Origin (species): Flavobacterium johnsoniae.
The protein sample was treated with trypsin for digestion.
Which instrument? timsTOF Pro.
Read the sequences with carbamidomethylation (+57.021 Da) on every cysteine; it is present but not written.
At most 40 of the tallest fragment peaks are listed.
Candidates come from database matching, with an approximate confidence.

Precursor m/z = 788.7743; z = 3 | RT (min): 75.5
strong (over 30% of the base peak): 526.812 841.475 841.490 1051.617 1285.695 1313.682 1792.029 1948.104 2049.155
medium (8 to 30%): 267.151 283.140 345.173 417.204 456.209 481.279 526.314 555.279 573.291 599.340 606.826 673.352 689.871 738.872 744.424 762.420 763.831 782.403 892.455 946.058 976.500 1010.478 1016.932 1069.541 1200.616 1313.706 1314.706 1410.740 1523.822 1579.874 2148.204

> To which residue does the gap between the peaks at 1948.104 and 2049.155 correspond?
That is a gap of 101.051, so it matches threonine (T) (residue mass 101.048).

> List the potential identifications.
* TDVTGVVLDDKGIPLPAANVLEK - 99%

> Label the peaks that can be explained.
841.475 y8, 1051.617 y10, 1285.695 a13, 1792.029 y17, 2049.155 y20, 1948.104 y19, 762.420 b15^2, 1579.874 y15, 573.291 b6, 526.314 y10^2, 1410.740 b14, 2148.204 y21, 555.279 b6-H2O, 1200.616 b12, 744.424 y7, 1523.822 b15, 946.058 y18^2, 1313.706 b13, 456.209 b5-H2O, 417.204 b4